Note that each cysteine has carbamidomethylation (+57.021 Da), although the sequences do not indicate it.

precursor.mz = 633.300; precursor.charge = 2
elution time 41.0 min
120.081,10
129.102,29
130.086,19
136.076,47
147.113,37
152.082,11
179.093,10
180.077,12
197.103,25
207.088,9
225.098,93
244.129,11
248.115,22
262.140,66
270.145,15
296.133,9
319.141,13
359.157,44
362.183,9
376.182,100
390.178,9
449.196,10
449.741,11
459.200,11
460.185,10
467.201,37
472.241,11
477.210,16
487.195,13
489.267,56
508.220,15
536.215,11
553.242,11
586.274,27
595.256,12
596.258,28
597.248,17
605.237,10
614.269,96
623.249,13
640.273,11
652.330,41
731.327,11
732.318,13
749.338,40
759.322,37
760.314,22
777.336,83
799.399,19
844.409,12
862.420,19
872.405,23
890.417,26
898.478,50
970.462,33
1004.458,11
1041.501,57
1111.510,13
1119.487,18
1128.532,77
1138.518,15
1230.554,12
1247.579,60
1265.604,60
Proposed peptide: HSAGNFYINDK
P(correct): 99%
Other contenders: none in contention
Modifications: none; Formula: C56H80N16O18; Calculated monoisotopic mass: 1264.5836 Da; Explained intensity: 72%; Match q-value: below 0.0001; Source protein: Multifunctional fusion protein (g.33760, A0A1B6GJ23); Neutral mass: 1264.585 Da; Stretches of unproven order: G4-N5
Fragment matches: 120.081 (imm F); 129.102 (y1-H2O); 130.086 (y1-NH3); 136.076 (imm Y); 147.113 (y1); 197.103 (a2); 207.088 (b2-H2O); 225.098 (b2); 244.129 (y2-H2O); 262.140 (y2); 296.133 (b3); 319.141 (int GNF); 359.157 (y3-NH3); 376.182 (y3); 390.178 (int AGNF); 467.201 (b5); 472.241 (y4-NH3); 489.267 (y4); 586.274 (a6); 596.258 (b6-H2O); 597.248 (b6-NH3); 614.269 (b6); 652.330 (y5); 749.338 (a7); 759.322 (b7-H2O); 777.336 (b7); 799.399 (y6); 862.420 (a8); 872.405 (b8-H2O); 890.417 (b8); 970.462 (y8); 1004.458 (b9); 1041.501 (y9); 1111.510 (y10-NH3); 1119.487 (b10); 1128.532 (y10)

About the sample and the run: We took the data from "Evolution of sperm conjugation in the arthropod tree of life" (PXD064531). Sample details: organism: Cuerna striata; material: spermatostyles (pooled from several males); extract: SDS-PAGE gel slice, in-gel tryptic digest; fraction: gel slice 3. Digestion of the proteins employed trypsin. Measurements were performed with Orbitrap Fusion Lumos as the instrument.